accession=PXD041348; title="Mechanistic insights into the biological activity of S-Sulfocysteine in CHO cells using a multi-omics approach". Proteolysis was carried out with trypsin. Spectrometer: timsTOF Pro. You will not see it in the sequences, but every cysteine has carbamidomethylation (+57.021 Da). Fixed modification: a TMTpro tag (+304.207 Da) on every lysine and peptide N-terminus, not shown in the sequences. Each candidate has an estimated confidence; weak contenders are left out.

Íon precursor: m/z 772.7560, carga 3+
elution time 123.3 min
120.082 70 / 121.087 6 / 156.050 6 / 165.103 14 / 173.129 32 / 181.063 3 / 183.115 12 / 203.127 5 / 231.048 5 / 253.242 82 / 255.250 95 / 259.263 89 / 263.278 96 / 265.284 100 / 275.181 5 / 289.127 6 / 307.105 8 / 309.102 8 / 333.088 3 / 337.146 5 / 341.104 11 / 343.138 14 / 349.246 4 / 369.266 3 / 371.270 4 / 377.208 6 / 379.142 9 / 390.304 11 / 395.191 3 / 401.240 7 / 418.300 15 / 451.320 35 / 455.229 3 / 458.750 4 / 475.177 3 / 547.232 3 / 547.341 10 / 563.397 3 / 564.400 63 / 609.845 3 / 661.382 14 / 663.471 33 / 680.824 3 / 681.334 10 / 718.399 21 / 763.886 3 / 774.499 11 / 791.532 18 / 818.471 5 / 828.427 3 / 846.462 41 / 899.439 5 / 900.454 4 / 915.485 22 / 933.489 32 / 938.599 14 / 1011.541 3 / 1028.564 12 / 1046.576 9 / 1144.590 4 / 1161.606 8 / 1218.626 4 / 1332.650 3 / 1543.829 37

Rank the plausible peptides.
IENGQSLDGCFQVIK [very strong]

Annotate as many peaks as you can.
120.08 [immonium F], 121.09 [immonium F+i], 333.09 [internal-DGC], 390.30 [a1], 418.30 [b1], 451.32 [y1], 547.34 [b2], 564.40 [y2], 661.38 [b3], 663.47 [y3], 718.40 [b4], 774.50 [y4-NH3], 791.53 [y4], 818.47 [a5], 846.46 [b5], 915.49 [b6-H2O], 933.49 [b6], 938.60 [y5], 1028.56 [b7-H2O], 1046.58 [b7], 1144.59 [b8-NH3], 1161.61 [b8], 1218.63 [b9]